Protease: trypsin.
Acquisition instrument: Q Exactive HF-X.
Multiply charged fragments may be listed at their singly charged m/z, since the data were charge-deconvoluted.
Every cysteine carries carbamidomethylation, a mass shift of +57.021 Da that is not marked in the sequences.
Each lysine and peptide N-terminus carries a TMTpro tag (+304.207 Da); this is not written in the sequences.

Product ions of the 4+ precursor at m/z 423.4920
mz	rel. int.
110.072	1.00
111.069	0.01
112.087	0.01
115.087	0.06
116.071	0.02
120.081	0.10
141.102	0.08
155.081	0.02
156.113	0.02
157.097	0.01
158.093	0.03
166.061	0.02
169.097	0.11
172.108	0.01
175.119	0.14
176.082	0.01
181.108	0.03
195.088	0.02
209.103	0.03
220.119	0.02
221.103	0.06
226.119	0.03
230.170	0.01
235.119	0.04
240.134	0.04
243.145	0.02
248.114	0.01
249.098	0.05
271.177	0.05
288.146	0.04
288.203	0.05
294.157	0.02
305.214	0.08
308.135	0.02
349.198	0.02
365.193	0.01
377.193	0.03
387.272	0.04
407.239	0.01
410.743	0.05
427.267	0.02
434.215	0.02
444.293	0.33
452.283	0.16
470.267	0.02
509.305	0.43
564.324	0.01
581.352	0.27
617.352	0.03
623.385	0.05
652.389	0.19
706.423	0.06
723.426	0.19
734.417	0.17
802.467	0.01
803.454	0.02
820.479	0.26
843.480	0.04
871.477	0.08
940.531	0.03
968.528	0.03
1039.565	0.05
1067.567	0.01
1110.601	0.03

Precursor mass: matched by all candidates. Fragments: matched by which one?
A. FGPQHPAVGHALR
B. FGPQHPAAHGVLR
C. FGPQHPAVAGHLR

B, that is, FGPQHPAAHGVLR. b and y ion matches: 12 for A, 16 for B and 12 for C.

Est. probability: 99%
Ion assignments: Imm-H at 110.072, Imm-R-NH3 at 112.087, Imm-F at 120.081, int(PA-CO) at 141.102, int(GP) at 155.081, int(GV) at 157.097, y1-NH3 at 158.093, int(PA) at 169.097, y1 at 175.119, int(AH-CO) at 181.108, int(HG) at 195.088, int(AH) at 209.103, int(PQ) at 226.119, int(HP) at 235.119, int(PAA) at 240.134, y2-NH3 at 271.177, y2 at 288.203, int(HGV) at 294.157, tag ion at 305.214, int(AHGV) at 365.193, int(HPAA) at 377.193, y3 at 387.272, int(HGVL) at 407.239, y8²⁺ at 410.743, y4-NH3 at 427.267, int(QHPA) at 434.215, y4 at 444.293, b1 at 452.283, b2 at 509.305, y5-NH3 at 564.324, y5 at 581.352, y6 at 652.389, a4 at 706.423, y7 at 723.426, b4 at 734.417, y8-NH3 at 803.454, y8 at 820.479, a5 at 843.480, b5 at 871.477, a6 at 940.531, b6 at 968.528, b7 at 1039.565, b8 at 1110.601